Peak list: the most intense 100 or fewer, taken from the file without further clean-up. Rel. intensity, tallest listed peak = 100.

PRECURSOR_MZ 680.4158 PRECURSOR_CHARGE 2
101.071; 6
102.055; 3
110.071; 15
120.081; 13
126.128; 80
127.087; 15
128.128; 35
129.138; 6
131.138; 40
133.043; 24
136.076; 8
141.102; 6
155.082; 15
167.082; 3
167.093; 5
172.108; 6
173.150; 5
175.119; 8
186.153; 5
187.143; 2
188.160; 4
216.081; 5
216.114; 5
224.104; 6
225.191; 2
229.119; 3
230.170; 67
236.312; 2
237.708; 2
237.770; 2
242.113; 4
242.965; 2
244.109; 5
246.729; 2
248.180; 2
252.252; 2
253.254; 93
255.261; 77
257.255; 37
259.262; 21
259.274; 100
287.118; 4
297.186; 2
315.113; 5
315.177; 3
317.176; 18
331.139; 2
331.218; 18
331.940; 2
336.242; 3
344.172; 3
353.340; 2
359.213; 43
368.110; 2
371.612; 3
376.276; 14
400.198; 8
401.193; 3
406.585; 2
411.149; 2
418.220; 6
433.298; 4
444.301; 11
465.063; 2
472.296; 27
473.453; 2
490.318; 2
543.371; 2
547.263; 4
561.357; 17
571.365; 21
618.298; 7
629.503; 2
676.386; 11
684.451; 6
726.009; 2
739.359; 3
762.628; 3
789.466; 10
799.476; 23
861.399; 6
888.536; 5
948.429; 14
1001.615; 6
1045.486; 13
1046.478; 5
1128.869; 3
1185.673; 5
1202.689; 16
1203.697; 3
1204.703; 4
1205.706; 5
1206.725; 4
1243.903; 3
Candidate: [TMT6plex]-EIVLDANK[TMT6plex] - confident
Formula: C55[13C]8H108N12[15N]2O18 | Calculated monoisotopic mass: 1358.8175 Da | Error: -0.3 ppm | Bonds covered: 7 of 7 | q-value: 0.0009 | Measured neutral mass: 1358.817 Da | Order taken from the database: none
Interpreted peaks:
mz,ion
376.276,y1
490.318,y2
561.357,y3
676.386,y4
789.466,y5
888.536,y6
1001.615,y7
359.213,b1
472.296,b2
571.365,b3
684.451,b4
799.476,b5
331.218,a1
444.301,a2
543.371,a3
102.055,imm. E
230.170,cleaved tag
126.128,reporter ion
128.128,reporter ion
129.138,reporter ion
131.138,reporter ion

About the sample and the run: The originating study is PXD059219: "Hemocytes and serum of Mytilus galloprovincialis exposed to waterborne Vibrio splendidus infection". Origin (species): Mytilus galloprovincialis. Conditions of this sample: run type: fraction series; material: hemocytes; tmt mix: 5 control and 5 Vibrio splendidus infected pools; fraction: high pH fraction 4. Proteins were proteolysed with trypsin. The instrument was LTQ Orbitrap Elite.